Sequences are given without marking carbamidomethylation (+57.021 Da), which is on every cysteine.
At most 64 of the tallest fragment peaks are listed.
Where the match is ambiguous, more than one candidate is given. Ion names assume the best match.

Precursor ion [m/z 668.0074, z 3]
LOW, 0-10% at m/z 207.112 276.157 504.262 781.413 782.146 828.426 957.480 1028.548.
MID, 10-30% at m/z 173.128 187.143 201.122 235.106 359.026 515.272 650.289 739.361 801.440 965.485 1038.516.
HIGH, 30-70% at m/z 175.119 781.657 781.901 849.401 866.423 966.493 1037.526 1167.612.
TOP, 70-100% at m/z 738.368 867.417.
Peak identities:
y(2) +EK	276.157
y(4) +VE	504.262
y(6) +SF	738.368
y(7) +Q	866.423
y(8) +V	965.485
b(9)	867.417
b(10) +V	966.493
b(11) +A	1037.526
b(9)-H2O	849.401
int SF-CO	207.112
int SF	235.106
Peptide: [Gln->pyro-Glu]-QAVGGVEKDVAVQSFVEEK (prob. 90%)
PTMs: cyclisation to pyroglutamate on the N-terminus
Formula: C88H140N22O31
Precursor error: -2.6 ppm
Intensity explained: 57%
Backbone bonds with an ion: 7 of 18
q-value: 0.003
Protein match: Protein translocase subunit SecD (secD, Q88PL5)
Protein positions: 378-396
Protein's organism: Pseudomonas putida
Measured neutral mass: 2001.000 Da
Stretches of unproven order: Q1-D9, S14-F15, V16-E17, E18-K19

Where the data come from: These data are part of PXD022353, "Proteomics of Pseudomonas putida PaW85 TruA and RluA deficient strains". Organism of origin: Pseudomonas putida KT2440. Sample details: strain: PaW85 (KT2440 isogenic); material: whole cells; genotype: rluA deletion; medium: M9 glucose + casamino acids; time: mid-log phase. The enzyme used for digestion was trypsin. Analysis was carried out on LTQ Orbitrap XL.